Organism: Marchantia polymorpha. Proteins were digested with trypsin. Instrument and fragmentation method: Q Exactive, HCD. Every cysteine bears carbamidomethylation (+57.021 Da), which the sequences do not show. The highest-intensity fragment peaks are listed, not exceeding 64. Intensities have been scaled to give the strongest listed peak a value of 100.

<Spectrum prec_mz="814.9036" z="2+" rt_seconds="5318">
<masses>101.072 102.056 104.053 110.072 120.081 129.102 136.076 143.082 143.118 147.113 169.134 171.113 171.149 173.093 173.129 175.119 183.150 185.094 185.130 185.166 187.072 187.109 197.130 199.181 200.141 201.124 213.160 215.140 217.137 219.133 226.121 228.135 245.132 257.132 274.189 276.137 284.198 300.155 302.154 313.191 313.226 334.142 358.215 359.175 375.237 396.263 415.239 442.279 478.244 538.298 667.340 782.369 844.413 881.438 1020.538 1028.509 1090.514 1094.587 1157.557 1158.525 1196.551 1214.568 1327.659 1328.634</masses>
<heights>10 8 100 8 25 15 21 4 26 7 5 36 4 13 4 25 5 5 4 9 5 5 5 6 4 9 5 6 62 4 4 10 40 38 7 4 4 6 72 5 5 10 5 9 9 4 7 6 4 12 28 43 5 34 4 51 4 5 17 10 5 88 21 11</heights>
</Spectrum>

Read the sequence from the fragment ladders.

In neutral form, the 2+ precursor at m/z 814.9036 has a mass of 1627.793 Da.

y ladder (C-terminus first), start = water + proton (19.018):
y1 175.119: +156.101 = R
y2 274.189: +99.070 = V
y3 375.237: +101.048 = T
y4 538.298: +163.061 = Y
y5 667.340: +129.042 = E
y6 782.369: +115.029 = D
y7 881.438: +99.069 = V
y8 1028.509: +147.071 = F
y9 1157.557: +129.048 = E
y10 1214.568: +57.011 = G
y11 1327.659: +113.091 = L/I
Beyond the last y ion, up to the whole peptide (MH+): 301.14 = a gap (residues unknown)

b series from the N-terminal end, starting value H+ (1.007):
b2 171.113: +170.106 = a gap that could be A + V, or G + L/I
b3 302.154: +131.041 = M
b4 415.239: +113.085 = L/I

So far the sequence reads [gap 170.106]MLGEFVDEYTVR, with masses in place of the unread parts. Mass does not tell L from I, so L stands for either.

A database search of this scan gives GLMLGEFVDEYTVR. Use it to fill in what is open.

GL accounts for the 170.106 gap (calc. 170.106).
Whole peptide: calculated 1627.792 Da, measured 1627.793.

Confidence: 0.99
Ion assignments:
mz,ion
175.119,y(1)
274.189,y(2)
375.237,y(3)
538.298,y(4)
667.340,y(5)
782.369,y(6)
881.438,y(7)
1028.509,y(8)
1157.557,y(9)
1214.568,y(10)
1327.659,y(11)
171.113,b(2)
302.154,b(3)
415.239,b(4)
1196.551,y(10)-H2O
143.118,a(2)
173.129,TV-CO internal
187.072,GE internal
201.124,TV internal
217.137,LM-CO internal
245.132,LM internal
300.155,LGE internal
334.142,GEF internal
358.215,LML internal
102.056,E immonium
104.053,M immonium
120.081,F immonium
136.076,Y immonium